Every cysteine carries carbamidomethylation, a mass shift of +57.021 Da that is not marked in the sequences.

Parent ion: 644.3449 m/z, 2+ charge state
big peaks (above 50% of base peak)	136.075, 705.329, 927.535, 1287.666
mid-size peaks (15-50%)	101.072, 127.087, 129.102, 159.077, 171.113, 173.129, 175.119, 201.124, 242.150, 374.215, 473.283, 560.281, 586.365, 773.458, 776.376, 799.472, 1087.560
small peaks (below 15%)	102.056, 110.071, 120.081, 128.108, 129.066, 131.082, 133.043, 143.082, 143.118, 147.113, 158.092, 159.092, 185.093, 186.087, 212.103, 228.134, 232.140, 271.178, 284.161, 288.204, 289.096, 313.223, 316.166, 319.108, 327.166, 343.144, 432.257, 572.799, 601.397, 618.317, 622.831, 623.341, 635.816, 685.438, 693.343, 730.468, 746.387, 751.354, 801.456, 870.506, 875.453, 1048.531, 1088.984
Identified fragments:
  175.119 y1
  374.215 y4
  473.283 y5
  586.365 y6
  685.438 y7
  799.472 y8
  870.506 y9
  927.535 y10
  1087.560 y11
  201.124 b2
  158.092 y1-NH3
  343.144 b3-H2O
  173.129 a2
  228.134 int. VGA
  289.096 int. CGA
  319.108 int. TCG
  133.043 immonium C(cam)
ID: VTCGANVLVGAAR
Conf.: 99%
PTMs: only the fixed ones; Calculated mass: 1286.6765 Da; Precursor mass error: -1.0 ppm; Explained intensity: 32%; Cleavages seen: 9 of 12; Taxon: Pseudomonas aeruginosa; Neutral mass: 1286.675 Da

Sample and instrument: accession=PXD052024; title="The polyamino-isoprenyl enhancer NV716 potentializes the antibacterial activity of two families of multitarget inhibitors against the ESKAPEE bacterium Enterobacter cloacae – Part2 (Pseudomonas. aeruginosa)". Biological source: Pseudomonas aeruginosa BWHPSA046. Experimental condition: strain: PAO1; material: total cell lysate; extract: streptavidin enrichment of desthiobiotin-clicked proteins. The protease used was trypsin. Instrument = Q Exactive Plus. Charge deconvolution was applied to those fragments whose charge was readable.